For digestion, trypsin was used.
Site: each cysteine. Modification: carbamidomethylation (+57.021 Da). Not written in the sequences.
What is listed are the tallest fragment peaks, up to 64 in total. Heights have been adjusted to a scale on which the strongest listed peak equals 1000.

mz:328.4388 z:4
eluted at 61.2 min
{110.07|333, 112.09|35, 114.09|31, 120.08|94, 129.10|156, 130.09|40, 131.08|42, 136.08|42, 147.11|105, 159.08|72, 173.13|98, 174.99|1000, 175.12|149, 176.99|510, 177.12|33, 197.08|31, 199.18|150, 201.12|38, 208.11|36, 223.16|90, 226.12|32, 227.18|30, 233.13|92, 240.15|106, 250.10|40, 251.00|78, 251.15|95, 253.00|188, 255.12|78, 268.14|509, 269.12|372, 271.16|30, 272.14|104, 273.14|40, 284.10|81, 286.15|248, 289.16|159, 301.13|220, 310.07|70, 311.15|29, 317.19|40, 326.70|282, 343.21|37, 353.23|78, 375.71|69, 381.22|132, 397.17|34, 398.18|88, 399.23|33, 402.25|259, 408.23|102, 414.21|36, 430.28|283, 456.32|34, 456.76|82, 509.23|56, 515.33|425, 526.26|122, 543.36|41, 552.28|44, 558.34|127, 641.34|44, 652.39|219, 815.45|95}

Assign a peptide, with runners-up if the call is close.
ERLPYHIINR (0.99)

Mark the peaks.
110.07 immonium H, 112.09 immonium R-NH3, 136.08 immonium Y, 175.12 y1, 199.18 internal-II-CO, 223.16 internal-HI-CO, 227.18 internal-II, 251.15 internal-HI, 268.14 b2-H2O, 269.12 b2-NH3, 272.14 y2-NH3, 273.14 internal-YH-CO, 286.15 b2, 289.16 y2, 301.13 internal-YH, 326.70 y5 2+, 381.22 b3-H2O, 398.18 internal-PYH, 399.23 b3, 402.25 y3, 408.23 y6 2+, 414.21 internal-YHI, 456.76 y7 2+, 515.33 y4, 641.34 b5-H2O, 652.39 y5, 815.45 y6

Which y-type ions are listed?
y1, y2, y3, y4, y5, y6 and y7.

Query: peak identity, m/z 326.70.
m/z 326.70: y5 2+, the last 5 residues (HIINR), charge 2+.

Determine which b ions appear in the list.
b2 and b3.

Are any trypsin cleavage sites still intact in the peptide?
1 left uncut: after R2.